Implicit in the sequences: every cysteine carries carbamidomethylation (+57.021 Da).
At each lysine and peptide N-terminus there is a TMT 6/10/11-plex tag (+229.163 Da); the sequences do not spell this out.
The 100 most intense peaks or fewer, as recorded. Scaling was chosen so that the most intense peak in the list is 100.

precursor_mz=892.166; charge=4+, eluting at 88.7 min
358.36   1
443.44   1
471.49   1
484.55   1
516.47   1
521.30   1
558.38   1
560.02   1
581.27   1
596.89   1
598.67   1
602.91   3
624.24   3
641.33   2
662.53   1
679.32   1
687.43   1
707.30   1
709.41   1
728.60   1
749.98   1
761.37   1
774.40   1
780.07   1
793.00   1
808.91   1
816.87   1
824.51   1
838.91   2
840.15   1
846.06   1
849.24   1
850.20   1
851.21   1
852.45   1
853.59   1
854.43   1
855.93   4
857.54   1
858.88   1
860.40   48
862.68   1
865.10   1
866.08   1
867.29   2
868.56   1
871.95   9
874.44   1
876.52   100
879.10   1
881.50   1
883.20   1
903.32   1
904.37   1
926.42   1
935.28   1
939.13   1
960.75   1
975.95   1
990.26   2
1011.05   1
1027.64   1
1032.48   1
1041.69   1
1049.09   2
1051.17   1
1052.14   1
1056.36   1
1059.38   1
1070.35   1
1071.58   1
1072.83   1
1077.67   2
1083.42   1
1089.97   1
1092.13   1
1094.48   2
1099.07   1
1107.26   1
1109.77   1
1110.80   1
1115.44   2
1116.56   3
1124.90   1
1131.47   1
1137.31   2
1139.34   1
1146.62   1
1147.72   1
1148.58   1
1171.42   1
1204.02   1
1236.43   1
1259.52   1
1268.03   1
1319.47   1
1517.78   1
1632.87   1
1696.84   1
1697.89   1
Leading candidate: QLSESESSLEM(ox)DDERYFNEM(ox)SAQGLRPR (strong, 90%)
Mods: oxidation on M11 and oxidation on M20
Calculated mass: 3564.6300 Da
Matched intensity: 1%
Backbone bonds with an ion: 1 of 27
Source protein: Coiled-coil domain-containing protein 6 (CCDC6, Q16204)
Residues: 321-348
Protein's organism: Homo sapiens
Observed mass: 3564.635 Da
Peak labels:
y15+++: 624.24

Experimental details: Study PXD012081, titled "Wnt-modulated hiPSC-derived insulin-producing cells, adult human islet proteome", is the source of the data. The sample was sourced from Homo sapiens. Proteins were digested with trypsin. Peptides were fragmented with CID and the spectra were recorded on Orbitrap Fusion. Fragments were measured at unit resolution, so match them within 0.5 m/z.